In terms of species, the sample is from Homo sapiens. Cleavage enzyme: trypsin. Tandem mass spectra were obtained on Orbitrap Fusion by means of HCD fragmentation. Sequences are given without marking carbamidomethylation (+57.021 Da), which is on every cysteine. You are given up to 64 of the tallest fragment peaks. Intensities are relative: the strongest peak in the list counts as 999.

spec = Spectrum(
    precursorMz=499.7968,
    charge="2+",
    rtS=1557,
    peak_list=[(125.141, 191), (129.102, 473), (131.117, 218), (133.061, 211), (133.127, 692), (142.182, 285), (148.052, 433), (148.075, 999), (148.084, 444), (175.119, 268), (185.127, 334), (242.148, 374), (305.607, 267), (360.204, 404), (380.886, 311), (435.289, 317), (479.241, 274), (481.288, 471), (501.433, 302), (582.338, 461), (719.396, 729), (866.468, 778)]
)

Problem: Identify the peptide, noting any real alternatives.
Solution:
1. K[+4.0251]FHTVSGSK[+4.0251] (confident)

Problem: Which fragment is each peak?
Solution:
- y5, 481.288
- y6, 582.338
- y7, 719.396
- y7(2+), 360.204
- y8, 866.468
- y1-H2O, 133.127

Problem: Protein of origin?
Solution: Heterogeneous nuclear ribonucleoprotein A/B (HNRNPAB, Q99729), residues 215 to 223.

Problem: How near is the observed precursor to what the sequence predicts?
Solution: The calculated m/z comes out at 499.7971, for an error of -0.6 ppm.

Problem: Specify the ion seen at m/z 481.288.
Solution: m/z: 481.288 | Ion: y5 | Description: the last 5 residues (VSGSK), charge 1+